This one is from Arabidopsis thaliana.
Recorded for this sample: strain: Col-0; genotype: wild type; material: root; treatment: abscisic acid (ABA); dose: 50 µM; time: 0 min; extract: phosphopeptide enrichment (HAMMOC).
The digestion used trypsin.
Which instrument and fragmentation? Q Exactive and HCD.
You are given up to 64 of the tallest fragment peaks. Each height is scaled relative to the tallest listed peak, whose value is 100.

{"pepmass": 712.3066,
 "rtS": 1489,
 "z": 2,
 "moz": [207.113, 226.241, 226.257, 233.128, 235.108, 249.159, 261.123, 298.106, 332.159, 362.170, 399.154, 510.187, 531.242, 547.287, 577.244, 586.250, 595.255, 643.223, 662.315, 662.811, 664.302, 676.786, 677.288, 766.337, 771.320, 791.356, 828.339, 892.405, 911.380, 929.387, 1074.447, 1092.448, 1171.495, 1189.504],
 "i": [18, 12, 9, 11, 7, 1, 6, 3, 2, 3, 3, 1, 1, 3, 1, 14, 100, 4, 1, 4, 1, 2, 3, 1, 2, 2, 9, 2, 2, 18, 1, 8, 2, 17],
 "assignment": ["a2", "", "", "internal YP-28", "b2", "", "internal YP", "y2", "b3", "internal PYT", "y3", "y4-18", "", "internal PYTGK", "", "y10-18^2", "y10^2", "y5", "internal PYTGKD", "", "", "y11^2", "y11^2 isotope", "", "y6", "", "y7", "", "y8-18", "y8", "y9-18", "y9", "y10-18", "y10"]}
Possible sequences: {"AYPYTGKDETC[+47.9847]K": 0.90}
Modified residues: trioxidation on C11 | Elemental formula: C60H90N14O24S | Theoretical neutral mass: 1422.5973 Da | Precursor mass error: +0.9 ppm | Explained intensity: 87% | Cleavages seen: 9 of 11 | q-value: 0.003 | Measured neutral mass: 1422.599 Da | Order not shown by the fragments: D8-E9, C11-K12